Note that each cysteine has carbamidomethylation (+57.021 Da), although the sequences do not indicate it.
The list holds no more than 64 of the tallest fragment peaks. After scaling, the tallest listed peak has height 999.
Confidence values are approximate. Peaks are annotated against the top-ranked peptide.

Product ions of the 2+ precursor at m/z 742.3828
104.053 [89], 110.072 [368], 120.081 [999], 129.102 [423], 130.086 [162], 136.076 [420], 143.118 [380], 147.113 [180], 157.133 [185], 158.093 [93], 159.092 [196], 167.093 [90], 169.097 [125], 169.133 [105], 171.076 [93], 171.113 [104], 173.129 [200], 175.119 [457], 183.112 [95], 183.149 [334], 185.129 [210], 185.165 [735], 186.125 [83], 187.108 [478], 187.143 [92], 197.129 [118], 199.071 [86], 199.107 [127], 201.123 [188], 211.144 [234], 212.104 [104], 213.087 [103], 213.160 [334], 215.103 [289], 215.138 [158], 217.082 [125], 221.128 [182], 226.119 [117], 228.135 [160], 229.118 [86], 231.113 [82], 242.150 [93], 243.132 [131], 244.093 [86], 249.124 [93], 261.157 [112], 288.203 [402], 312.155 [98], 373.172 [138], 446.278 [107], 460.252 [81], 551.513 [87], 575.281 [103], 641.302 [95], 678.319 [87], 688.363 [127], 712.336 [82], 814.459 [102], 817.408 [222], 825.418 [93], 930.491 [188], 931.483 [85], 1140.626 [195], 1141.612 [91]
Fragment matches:
175.12 → y1 +R
288.20 → y2 +I
460.25 → y4 +GD
575.28 → y5 +D
688.36 → y6 +I
817.41 → y7 +E
930.49 → y8 +L
1140.63 → y10 +PL
215.10 → b2 +DV
158.09 → y1-NH3
187.11 → a2
Peptide candidates:
1. DVEPLLEIDGDIR, probable, 90%
Modified residues: none; Precursor mass error: -3.7 ppm; Share of listed intensity explained: 22%; Source protein: Kinase D-interacting substrate of 220 kDa (KIDINS220, Q9ULH0); Residues: 1014-1026; Protein's organism: Homo sapiens; Precursor neutral mass: 1482.751 Da; Residues whose order the peaks leave open: D1-V2, P4-L5, G10-D11

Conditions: Biological source: Homo sapiens. Sample conditions: strain: RT-112; material: cultured cells; genotype: empty vector control; health: urothelial carcinoma; medium: DMEM GlutaMAX with 10% fetal calf serum. Protease: trypsin. Instrument: Q Exactive (fragmentation by HCD).